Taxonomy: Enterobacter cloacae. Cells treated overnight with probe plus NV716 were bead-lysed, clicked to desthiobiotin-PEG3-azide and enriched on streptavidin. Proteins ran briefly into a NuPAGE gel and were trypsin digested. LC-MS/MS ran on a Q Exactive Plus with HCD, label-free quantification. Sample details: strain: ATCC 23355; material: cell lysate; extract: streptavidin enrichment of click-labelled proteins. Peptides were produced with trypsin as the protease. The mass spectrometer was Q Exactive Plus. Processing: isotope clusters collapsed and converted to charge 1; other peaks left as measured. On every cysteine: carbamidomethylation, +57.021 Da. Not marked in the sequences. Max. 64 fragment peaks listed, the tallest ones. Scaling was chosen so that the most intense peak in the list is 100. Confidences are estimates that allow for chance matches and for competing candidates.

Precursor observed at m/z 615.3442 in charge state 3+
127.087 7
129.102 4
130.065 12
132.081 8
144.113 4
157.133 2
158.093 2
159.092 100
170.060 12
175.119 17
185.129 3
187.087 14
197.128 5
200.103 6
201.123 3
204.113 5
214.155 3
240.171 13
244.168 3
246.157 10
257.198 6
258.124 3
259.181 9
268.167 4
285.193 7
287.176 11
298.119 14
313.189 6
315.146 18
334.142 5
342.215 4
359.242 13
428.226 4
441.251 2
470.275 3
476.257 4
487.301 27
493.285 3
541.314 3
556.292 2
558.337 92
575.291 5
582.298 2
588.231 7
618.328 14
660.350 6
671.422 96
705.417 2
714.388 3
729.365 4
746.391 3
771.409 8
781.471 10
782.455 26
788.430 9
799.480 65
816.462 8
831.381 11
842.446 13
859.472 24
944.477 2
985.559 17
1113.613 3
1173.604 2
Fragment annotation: 175.119 -> y1 +R, 246.157 -> y2 +A, 359.242 -> y3 +L, 487.301 -> y4 +Q, 558.337 -> y5 +A, 671.422 -> y6 +I, 799.480 -> y7 +Q, 985.559 -> y8 +W, 493.285 -> y8 2+, 1113.613 -> y10 +GA, 285.193 -> b2 +K(carb)I, 618.328 -> b5 +FAD, 788.430 -> b7 +LG, 859.472 -> b8 +A, 1173.604 -> b10 +WQ, 158.093 -> y1-NH3, 342.215 -> y3-NH3, 470.275 -> y4-NH3, 541.314 -> y5-NH3, 782.455 -> y7-NH3, 268.167 -> b2-NH3, 714.388 -> b6-NH3, 771.409 -> b7-NH3, 842.446 -> b8-NH3, 144.113 -> a1, 257.198 -> a2, 157.133 -> IA-CO internal, 185.129 -> IA internal, 200.103 -> AQ internal, 258.124 -> AW internal, 313.189 -> QIA internal, 315.146 -> WQ internal, 334.142 -> FAD internal, 428.226 -> WQI internal, 441.251 -> QIAQ internal, 159.092 -> immonium W
Peptide: K(carb)IFADLGAWQIAQLAR (prob. 55%); or (carb)-KIFADLGAWQIAQLAR (prob. 35%)
From protein: Acetyl-coenzyme A carboxylase carboxyl transferase subunit alpha (accA, A0A3R8ZY51)
Position in protein: 53-68
Species: Enterobacter cloacae
Measured neutral mass: 1843.011 Da